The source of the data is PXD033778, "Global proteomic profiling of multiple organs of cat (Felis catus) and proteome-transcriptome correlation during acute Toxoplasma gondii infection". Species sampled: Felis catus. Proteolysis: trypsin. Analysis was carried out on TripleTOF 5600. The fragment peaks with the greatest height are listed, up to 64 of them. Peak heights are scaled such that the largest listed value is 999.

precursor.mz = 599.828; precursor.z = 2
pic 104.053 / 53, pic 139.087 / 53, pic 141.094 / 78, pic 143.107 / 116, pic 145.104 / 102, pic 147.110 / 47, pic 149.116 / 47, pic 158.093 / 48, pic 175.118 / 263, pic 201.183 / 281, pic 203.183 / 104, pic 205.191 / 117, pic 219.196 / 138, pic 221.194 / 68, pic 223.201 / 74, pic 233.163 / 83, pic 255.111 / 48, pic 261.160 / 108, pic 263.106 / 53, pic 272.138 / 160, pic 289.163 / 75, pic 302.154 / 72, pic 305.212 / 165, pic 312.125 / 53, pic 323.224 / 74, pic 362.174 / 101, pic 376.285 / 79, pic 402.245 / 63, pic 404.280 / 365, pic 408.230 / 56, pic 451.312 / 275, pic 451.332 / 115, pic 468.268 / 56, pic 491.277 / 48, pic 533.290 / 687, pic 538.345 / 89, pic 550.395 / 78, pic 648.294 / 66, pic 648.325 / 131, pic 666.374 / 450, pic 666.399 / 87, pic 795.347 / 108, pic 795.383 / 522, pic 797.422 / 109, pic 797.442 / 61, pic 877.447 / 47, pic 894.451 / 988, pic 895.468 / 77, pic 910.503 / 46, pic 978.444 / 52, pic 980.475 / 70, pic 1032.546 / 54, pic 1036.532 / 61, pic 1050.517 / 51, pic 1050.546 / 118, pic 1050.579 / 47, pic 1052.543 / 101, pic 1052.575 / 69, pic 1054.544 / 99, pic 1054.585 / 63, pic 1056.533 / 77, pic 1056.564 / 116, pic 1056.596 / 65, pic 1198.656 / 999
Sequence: [iTRAQ8plex]-VFDMLNR, very high
Modifications: an iTRAQ 8-plex tag on the N-terminus | Elemental formula: C46[13C]7H87N14[15N]O14S | Calculated monoisotopic mass: 1197.6483 Da | Explained intensity: 46% | Bond coverage: 6 of 6 | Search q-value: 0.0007 | Order not fixed by the main ion series: none
Peak labels:
pic 104.053 / 53 (immonium M), pic 139.087 / 53 (?), pic 141.094 / 78 (?), pic 143.107 / 116 (?), pic 145.104 / 102 (?), pic 147.110 / 47 (?), pic 149.116 / 47 (?), pic 158.093 / 48 (y1-NH3), pic 175.118 / 263 (y1), pic 201.183 / 281 (?), pic 203.183 / 104 (?), pic 205.191 / 117 (?), pic 219.196 / 138 (?), pic 221.194 / 68 (?), pic 223.201 / 74 (?), pic 233.163 / 83 (?), pic 255.111 / 48 (?), pic 261.160 / 108 (?), pic 263.106 / 53 (?), pic 272.138 / 160 (y2-NH3), pic 289.163 / 75 (y2), pic 302.154 / 72 (?), pic 305.212 / 165 (whole tag), pic 312.125 / 53 (?), pic 323.224 / 74 (?), pic 362.174 / 101 (?), pic 376.285 / 79 (a1), pic 402.245 / 63 (y3), pic 404.280 / 365 (b1), pic 408.230 / 56 (?), pic 451.312 / 275 (?), pic 451.332 / 115 (?), pic 468.268 / 56 (?), pic 491.277 / 48 (?), pic 533.290 / 687 (y4), pic 538.345 / 89 (?), pic 550.395 / 78 (?), pic 648.294 / 66 (?), pic 648.325 / 131 (y5), pic 666.374 / 450 (b3), pic 666.399 / 87 (?), pic 795.347 / 108 (?), pic 795.383 / 522 (y6), pic 797.422 / 109 (b4), pic 797.442 / 61 (?), pic 877.447 / 47 (?), pic 894.451 / 988 (?), pic 895.468 / 77 (?), pic 910.503 / 46 (b5), pic 978.444 / 52 (?), pic 980.475 / 70 (?), pic 1032.546 / 54 (?), pic 1036.532 / 61 (?), pic 1050.517 / 51 (?), pic 1050.546 / 118 (?), pic 1050.579 / 47 (?), pic 1052.543 / 101 (?), pic 1052.575 / 69 (?), pic 1054.544 / 99 (?), pic 1054.585 / 63 (?), pic 1056.533 / 77 (?), pic 1056.564 / 116 (?), pic 1056.596 / 65 (?), pic 1198.656 / 999 (parent)